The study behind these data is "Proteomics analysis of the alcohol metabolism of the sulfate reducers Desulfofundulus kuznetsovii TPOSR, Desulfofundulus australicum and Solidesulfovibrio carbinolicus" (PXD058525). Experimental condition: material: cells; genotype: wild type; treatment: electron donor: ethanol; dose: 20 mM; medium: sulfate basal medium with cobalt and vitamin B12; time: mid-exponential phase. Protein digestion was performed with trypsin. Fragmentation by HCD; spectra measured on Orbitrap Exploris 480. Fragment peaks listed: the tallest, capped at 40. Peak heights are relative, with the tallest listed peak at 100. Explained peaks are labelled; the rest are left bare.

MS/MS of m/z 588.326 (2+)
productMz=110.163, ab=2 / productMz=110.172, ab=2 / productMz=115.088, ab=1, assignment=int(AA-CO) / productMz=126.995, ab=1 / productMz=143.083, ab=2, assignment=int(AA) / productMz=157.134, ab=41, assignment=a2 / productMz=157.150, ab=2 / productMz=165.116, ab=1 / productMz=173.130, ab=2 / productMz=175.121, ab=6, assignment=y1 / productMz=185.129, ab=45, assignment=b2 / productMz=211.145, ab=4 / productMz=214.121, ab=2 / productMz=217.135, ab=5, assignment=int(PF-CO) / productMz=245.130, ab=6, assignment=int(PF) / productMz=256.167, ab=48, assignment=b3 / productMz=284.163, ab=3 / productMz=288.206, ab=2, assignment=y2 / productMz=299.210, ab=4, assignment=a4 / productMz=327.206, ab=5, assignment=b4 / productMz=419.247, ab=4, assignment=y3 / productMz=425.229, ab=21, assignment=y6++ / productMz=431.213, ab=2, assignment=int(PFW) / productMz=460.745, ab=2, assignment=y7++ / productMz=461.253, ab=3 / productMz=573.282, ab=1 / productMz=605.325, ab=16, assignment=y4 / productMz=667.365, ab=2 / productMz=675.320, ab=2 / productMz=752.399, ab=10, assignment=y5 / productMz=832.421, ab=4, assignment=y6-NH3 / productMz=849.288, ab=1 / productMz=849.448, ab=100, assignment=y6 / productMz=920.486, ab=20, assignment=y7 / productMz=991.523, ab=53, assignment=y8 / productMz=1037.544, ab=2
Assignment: ALAAPFWMLR
Probability correct: 0.99
Modifications: none
Explained intensity: 93%
Bonds covered: 8 of 9
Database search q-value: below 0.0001